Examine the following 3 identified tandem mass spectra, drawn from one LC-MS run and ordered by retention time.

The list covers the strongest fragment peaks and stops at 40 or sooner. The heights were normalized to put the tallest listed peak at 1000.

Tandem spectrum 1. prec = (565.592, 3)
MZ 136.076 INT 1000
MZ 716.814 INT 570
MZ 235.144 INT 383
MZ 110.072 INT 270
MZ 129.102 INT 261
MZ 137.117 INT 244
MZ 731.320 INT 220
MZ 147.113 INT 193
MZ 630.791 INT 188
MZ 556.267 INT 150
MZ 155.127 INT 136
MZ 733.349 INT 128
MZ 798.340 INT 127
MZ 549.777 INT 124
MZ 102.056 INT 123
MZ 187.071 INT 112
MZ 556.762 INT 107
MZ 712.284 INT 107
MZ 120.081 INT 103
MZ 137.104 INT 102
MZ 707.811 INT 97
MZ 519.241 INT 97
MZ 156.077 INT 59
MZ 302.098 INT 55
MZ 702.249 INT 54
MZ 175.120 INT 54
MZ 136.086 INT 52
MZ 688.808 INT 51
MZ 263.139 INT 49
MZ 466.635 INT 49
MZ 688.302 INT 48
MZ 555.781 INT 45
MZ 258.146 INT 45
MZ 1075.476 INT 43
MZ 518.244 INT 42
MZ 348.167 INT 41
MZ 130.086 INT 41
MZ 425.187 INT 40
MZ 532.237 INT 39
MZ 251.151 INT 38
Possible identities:
* VYGN[Deamidated]GQSEKPDENEK 98%
Annotation: 136.076 imm(Y) | 716.814 y13 2+ | 235.144 a2 | 129.102 y1-H2O | 731.320 y6 | 147.113 y1 | 630.791 y11 2+ | 798.340 y14 2+ | 102.056 imm(E) | 707.811 y13-H2O 2+ | 519.241 y4 | 688.808 y12 2+ iso1 | 263.139 b2 | 688.302 y12 2+ | 258.146 y2-H2O | 130.086 y1-NH3

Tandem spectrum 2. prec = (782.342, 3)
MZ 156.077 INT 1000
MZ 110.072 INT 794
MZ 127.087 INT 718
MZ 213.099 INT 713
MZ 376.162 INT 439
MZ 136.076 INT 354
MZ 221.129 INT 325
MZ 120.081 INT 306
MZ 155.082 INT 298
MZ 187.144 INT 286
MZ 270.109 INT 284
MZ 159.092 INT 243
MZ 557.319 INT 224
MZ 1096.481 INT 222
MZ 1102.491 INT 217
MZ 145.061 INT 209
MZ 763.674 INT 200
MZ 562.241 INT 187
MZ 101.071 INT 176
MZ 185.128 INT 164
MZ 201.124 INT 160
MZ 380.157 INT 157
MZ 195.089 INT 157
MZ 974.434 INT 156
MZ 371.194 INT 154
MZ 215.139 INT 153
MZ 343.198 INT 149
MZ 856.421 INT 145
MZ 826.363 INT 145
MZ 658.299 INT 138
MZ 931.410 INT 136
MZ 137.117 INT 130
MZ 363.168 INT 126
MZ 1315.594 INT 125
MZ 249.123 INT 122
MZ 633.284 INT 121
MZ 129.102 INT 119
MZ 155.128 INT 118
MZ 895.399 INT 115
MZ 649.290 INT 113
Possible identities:
* GPN[Deamidated]GASAGVAAQHSQC[Carbamidomethyl]FAAWYGH 90%
Annotation: 156.077 y1 | 110.072 imm(H) | 127.087 a2 | 213.099 y2 | 376.162 y3 | 136.076 imm(Y) | 120.081 imm(F) | 155.082 b2 | 270.109 b3 | 159.092 imm(W) | 1102.491 b13-NH3 | 562.241 y4 | 101.071 imm(Q) | 380.157 b5-H2O | 195.089 y2-H2O | 974.434 y18 2+ | 633.284 y5 | 895.399 y16 2+

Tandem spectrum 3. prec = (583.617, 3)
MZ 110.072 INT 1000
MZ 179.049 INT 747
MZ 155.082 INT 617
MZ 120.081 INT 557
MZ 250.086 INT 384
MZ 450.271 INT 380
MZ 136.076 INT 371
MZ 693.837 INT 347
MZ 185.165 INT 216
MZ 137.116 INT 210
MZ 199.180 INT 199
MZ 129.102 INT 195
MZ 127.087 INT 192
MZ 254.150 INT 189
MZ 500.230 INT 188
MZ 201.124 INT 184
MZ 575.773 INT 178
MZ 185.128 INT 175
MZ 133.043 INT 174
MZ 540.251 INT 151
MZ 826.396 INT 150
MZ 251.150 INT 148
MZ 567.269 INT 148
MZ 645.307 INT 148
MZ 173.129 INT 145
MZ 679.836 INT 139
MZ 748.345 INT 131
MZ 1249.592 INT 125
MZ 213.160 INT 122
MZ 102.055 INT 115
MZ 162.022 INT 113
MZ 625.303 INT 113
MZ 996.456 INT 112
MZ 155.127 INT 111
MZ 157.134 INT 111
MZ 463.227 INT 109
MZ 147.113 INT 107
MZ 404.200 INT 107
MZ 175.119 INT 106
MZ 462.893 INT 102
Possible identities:
* PGVTTEEIDHAVHLAC[Carbamidomethyl] 99%
Annotation: 110.072 imm(H) | 179.049 y1 | 155.082 b2 | 250.086 y2 | 693.837 b13 2+ | 127.087 a2 | 254.150 b3 | 500.230 y4 | 201.124 internal-VT | 575.773 b11 2+ | 185.128 internal-LA | 133.043 imm(C(cam)) | 540.251 b10 2+ | 826.396 y15 2+ | 251.150 internal-HL | 173.129 internal-VT-CO | 748.345 y13 2+ | 102.055 imm(E) | 625.303 b12 2+ | 157.134 internal-LA-CO | 404.200 y7 2+

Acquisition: Sample origin: Homo sapiens. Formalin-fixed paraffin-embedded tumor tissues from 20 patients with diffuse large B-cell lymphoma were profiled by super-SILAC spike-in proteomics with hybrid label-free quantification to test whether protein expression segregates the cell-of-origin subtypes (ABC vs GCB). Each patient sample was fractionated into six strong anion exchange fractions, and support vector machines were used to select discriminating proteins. Recorded for this sample: material: formalin-fixed paraffin-embedded tumor tissue; clinical group: diffuse large B-cell lymphoma; mixed: patient tumor and super-SILAC cell line standard; extract: tryptic peptides, strong anion exchange fractionation. Precursors were fragmented using HCD.